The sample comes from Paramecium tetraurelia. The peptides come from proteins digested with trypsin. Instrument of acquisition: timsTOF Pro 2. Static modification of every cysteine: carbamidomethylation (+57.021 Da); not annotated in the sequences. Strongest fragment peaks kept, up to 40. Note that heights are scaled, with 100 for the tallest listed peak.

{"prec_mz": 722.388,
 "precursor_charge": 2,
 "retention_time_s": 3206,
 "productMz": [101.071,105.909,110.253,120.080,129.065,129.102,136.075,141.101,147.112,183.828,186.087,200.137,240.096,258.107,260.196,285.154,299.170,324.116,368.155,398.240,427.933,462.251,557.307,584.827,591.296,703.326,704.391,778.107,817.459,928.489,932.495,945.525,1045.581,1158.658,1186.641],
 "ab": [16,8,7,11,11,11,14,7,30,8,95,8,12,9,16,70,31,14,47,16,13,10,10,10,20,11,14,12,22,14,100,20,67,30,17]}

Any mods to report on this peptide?
No.

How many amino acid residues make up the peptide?
It contains 12 residues.

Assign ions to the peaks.
y1	147.112
y2	260.196
y4	462.251
y5	591.296
y6	704.391
y7	817.459
y8	945.525
b2	258.107
y1-H2O	129.102
y8-NH3	928.489
y10-H2O++	584.827
b2-H2O	240.096
b3-H2O	368.155
immonium Q	101.071

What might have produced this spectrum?
EQQIQLIESDIK (prob. 0.99)

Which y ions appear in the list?
y1, y2, y4, y5, y6, y7 and y8.

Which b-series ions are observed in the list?
b2.

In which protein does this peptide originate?
Myb-like domain-containing protein (GSPATT00000713001, A0CJN4), residues 69 to 80; number of other genes with the same peptide: 1.